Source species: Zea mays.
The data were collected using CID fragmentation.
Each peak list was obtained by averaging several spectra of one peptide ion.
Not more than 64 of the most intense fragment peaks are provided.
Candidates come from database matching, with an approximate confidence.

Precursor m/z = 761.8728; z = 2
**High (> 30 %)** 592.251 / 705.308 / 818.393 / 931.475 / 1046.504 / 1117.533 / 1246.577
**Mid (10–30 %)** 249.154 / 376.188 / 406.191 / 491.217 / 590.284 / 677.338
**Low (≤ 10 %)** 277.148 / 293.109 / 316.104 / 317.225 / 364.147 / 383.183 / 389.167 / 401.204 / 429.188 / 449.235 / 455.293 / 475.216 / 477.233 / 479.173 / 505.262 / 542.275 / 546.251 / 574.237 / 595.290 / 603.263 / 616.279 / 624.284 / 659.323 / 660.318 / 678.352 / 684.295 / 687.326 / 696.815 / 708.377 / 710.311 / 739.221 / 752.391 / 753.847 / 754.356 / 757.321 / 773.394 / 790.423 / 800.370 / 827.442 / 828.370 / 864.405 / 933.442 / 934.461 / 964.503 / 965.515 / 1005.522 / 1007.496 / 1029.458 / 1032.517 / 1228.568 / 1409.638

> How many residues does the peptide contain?
Number of residues: 13.

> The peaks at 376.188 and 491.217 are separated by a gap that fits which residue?
The gap equals 115.029 and corresponds to aspartate (D), which has a residue mass of 115.027.

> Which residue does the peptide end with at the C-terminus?
Arginine, i.e. R.

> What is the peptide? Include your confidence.
LYEADILDVDSNR - very strong

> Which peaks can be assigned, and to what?
249.15  a2
277.15  b2
293.11  int YE
364.15  int YEA
376.19  y3
406.19  b3
429.19  int EADI
449.24  a4
477.23  b4
479.17  int YEAD
491.22  y4
574.24  b5-H2O
590.28  y5
592.25  b5
687.33  b6-H2O
696.82  y12-NH3++
705.31  y6
800.37  y7-H2O
818.39  y7
931.48  y8
933.44  b8
934.46  b8 M+1
1029.46  y9-NH3
1032.52  b9
1046.50  y9
1117.53  y10
1228.57  y11-H2O
1246.58  y11
1409.64  y12